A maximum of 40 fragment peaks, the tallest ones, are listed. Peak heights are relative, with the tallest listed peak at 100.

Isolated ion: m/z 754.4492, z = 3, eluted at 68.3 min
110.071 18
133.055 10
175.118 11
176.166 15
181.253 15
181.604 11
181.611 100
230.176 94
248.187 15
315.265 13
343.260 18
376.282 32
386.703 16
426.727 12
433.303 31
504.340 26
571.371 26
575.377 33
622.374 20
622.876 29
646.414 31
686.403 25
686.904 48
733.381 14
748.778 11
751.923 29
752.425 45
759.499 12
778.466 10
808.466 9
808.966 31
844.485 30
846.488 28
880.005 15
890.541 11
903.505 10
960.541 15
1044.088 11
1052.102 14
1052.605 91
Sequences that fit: {"[TMT6plex]-ILDK[TMT6plex]EGEQMLAAAGK[TMT6plex]": "99%"}
Calculated mass: 2260.3069 Da
Bond coverage: 11 of 14
Protein: Ribosomal RNA large subunit methyltransferase H (rlmH, P0A8J0)
Location: 52-66
Organism: Escherichia coli
Precursor neutral mass: 2260.326 Da
Residues the ladder does not order: K4-E7
Peaks accounted for: a1 at 315.265 | b1 at 343.260 | y1 at 376.282 | y2 at 433.303 | y3 at 504.340 | b3 at 571.371 | y4 at 575.377 | b7 2+ at 622.374 | b7 2+ isotope at 622.876 | y5 at 646.414 | b8 2+ at 686.403 | precursor-NH3 3+ at 748.778 | b9 2+ at 751.923 | b9 2+ isotope at 752.425 | y6 at 759.499 | b10 2+ at 808.466 | y7 at 890.541 | y13 2+ at 903.505

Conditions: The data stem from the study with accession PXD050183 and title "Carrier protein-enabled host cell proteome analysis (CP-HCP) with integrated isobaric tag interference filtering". This sample is of Escherichia coli origin. The study tests how a high-abundance recombinant protein (BSA) interferes with quantification of E. coli host cell proteins in TMT-multiplexed carrier-proteome experiments. It compares MS2 and MS3 (SPS with real-time search) acquisition methods and introduces an interference detection channel to flag co-isolation and co-fragmentation. Sample details: strain: DH5-alpha; material: cell lysate digest; medium: LB broth. Digestion protease: trypsin. Instrument: Orbitrap Fusion (fragmentation by HCD).